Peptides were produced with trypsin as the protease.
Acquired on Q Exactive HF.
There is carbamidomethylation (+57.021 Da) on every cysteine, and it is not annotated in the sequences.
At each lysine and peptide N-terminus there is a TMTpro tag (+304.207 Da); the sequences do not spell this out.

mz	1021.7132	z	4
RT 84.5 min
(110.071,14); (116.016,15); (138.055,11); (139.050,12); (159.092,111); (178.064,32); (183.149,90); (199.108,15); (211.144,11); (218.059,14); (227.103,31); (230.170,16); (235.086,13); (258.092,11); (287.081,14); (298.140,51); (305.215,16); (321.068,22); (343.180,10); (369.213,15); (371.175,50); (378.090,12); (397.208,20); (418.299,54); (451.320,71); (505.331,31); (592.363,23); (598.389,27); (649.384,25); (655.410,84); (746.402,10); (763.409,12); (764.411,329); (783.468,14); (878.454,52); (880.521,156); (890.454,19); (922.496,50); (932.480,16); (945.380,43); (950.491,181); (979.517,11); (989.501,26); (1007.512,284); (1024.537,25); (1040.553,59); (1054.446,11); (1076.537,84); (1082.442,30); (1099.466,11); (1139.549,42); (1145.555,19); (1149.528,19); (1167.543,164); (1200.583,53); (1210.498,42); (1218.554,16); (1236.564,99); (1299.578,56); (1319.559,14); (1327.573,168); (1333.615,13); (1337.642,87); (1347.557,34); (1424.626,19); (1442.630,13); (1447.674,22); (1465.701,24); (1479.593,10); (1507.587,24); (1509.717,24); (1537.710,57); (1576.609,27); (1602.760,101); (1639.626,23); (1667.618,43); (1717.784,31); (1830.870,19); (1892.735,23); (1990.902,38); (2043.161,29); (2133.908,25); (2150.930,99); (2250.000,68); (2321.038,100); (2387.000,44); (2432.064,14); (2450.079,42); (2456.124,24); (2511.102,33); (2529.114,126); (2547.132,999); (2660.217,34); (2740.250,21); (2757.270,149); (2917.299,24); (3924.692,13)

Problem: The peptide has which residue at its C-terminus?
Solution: Lysine, i.e. K.

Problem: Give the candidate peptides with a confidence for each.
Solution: LSSGDWGCCPIPEAVCCLDHQHCCPQGFK (confident, 99%)

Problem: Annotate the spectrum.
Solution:
ion	m/z
Imm-H	110.071
Imm-W	159.092
int(PI-CO)	183.149
int(PE-CO)	199.108
int(PI)	211.144
int(GC)	218.059
int(PE)	227.103
int(CP)	258.092
int(PEA)	298.140
cleaved tag	305.215
int(CC)	321.068
int(CPI)	371.175
int(GCC)	378.090
int(PEAV)	397.208
b1	418.299
y1	451.320
b2	505.331
b3	592.363
y2	598.389
b4	649.384
y3	655.410
b5-H2O	746.402
b5	764.411
y4	783.468
y5	880.521
a6	922.496
b6-H2O	932.480
b6	950.491
a7	979.517
b7-H2O	989.501
b7	1007.512
y6	1040.553
a8	1139.549
b8-H2O	1149.528
b8	1167.543
y7	1200.583
a9	1299.578
b9	1327.573
y8	1337.642
b10	1424.626
b22++	1442.630
y9	1465.701
a11	1509.717
b11	1537.710
y10	1602.760
y11	1717.784
y12	1830.870
y13	1990.902
y14-NH3	2133.908
y14	2150.930
y15	2250.000
y16	2321.038
y17-H2O	2432.064
y17	2450.079
y18-H2O	2529.114
y18	2547.132
y19	2660.217
y20-NH3	2740.250
y20	2757.270
y21	2917.299

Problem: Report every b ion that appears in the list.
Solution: b1, b2, b3, b4, b5, b6, b7, b8, b9, b10, b11 and b22.

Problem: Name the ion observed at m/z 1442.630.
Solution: The m/z 1442.630 peak is b22++, meaning the first 22 residues (LSSGDWGCCPIPEAVCCLDHQH), charge 2+.

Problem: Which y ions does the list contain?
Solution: y1, y2, y3, y4, y5, y6, y7, y8, y9, y10, y11, y12, y13, y14, y15, y16, y17, y18, y19, y20 and y21.